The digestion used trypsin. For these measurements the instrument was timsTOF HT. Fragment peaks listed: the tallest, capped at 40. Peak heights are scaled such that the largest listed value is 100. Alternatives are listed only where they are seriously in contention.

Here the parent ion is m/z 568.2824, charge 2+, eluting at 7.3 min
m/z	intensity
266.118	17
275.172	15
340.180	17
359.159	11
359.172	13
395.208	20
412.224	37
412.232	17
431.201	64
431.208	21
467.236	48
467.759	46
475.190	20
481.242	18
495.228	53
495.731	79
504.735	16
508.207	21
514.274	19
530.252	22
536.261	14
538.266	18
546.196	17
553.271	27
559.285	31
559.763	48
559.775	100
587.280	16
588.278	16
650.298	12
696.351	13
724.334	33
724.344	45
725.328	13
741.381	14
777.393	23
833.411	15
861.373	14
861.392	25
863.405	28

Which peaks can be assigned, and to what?
275.17 -> y2 | 412.23 -> y3 | 777.39 -> y6 | 359.17 -> b3 | 587.28 -> b5 | 724.33 -> b6 | 861.39 -> b7 | 431.20 -> b7^2 | 495.23 -> b8^2 | 395.21 -> y3-17 | 559.29 -> precursor-18^2 | 559.78 -> precursor-17^2

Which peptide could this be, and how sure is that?
  SDRVEHHQK, very likely

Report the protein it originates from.
Glutamate--tRNA ligase (NEF87_001985, A0ABY6HQA7), residues 184 to 192.

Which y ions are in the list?
y2, y3 and y6.